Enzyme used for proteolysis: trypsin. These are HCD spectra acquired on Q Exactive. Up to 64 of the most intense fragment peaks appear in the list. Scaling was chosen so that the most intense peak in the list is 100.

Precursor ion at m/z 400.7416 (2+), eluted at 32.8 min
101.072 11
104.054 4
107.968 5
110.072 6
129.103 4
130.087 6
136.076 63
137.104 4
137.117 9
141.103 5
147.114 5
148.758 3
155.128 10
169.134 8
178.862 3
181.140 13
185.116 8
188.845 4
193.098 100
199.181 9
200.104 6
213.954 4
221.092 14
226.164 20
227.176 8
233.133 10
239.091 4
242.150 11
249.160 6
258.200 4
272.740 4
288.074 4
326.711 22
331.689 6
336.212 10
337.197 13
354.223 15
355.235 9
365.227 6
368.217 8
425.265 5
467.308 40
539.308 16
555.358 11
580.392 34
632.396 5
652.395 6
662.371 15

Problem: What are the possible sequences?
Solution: GYILQAK(+8.01)
Conf.: 0.99

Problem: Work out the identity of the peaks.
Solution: 155.128 -> y1+ | 226.164 -> y2+ | 354.223 -> y3+ | 467.308 -> y4+ | 580.392 -> y5+ | 221.092 -> b2+ | 137.117 -> y1-H2O+ | 336.212 -> y3-H2O+ | 337.197 -> y3-NH3+ | 193.098 -> a2+ | 199.181 -> int(IL-CO) | 200.104 -> int(QA) | 227.176 -> int(IL) | 242.150 -> int(LQ) | 355.235 -> int(ILQ) | 101.072 -> imm(Q) | 136.076 -> imm(Y)